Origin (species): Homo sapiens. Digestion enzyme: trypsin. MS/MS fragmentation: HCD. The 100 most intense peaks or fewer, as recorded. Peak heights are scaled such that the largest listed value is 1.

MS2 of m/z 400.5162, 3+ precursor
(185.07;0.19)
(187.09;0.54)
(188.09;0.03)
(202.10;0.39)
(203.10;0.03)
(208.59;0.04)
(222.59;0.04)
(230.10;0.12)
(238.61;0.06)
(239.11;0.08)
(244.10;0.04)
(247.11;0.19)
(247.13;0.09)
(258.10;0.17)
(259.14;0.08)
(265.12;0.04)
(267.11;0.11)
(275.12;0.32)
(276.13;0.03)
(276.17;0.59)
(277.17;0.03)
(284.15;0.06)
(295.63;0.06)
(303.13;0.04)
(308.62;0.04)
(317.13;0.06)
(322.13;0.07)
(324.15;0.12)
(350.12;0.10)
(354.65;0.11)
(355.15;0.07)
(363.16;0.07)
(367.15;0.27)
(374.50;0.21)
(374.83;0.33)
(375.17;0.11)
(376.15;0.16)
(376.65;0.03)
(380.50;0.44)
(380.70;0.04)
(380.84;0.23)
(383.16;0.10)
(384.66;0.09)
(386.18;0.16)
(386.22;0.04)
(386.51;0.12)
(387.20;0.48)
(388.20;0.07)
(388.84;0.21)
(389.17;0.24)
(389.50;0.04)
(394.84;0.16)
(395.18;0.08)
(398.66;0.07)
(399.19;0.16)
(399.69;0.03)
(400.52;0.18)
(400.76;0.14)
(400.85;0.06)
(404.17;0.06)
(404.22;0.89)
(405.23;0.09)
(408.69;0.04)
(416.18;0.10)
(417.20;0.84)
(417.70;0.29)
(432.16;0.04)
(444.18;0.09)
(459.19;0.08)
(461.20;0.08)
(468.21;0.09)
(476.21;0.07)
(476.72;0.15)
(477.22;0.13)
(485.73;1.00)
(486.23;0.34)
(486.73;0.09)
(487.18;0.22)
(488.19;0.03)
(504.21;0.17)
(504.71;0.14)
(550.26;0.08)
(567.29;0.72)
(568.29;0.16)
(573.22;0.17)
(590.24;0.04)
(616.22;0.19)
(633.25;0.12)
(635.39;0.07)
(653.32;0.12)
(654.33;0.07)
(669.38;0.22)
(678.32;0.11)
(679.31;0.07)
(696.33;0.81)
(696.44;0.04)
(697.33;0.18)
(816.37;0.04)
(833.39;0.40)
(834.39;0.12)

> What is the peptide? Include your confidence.
[Carbamyl]-WHHEYQTR
Estimated probability: 99%

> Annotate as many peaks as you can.
y2 276.17
y3 404.22
y4 567.29
y4²⁺ 284.15
y5 696.33
y6 833.39
y6²⁺ 417.20
y7²⁺ 485.73
b2 367.15
b3 504.21
b4 633.25
b4²⁺ 317.13
b5²⁺ 398.66
y2-NH3 259.14
y3-NH3 387.20
y4-NH3 550.26
y5-H2O 678.32
y6-NH3 816.37
y6-NH3²⁺ 408.69
y7-H2O²⁺ 476.72
y7-NH3²⁺ 477.22
a1 202.10
a3 476.21
precursor-NH3³⁺ 394.84
precursor³⁺ 400.52
internal-HE-CO 239.11
internal-HH-CO 247.13
internal-HE 267.11
internal-HH 275.12
internal-HHE 404.17
a1 13C 203.10
y2 13C 277.17
y3-NH3 13C 388.20
precursor-NH3³⁺ 13C 395.18
precursor³⁺ 13C 400.85
y3 13C 405.23
y6²⁺ 13C 417.70
y7²⁺ 13C 486.23
y7²⁺ 13C2 486.73
y4 13C 568.29
y5 13C 697.33
y6 13C 834.39

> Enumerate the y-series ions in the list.
y2, y3, y4, y5, y6 and y7.

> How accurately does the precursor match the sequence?
Theoretical m/z = 400.5162, thus error = 0.0 ppm.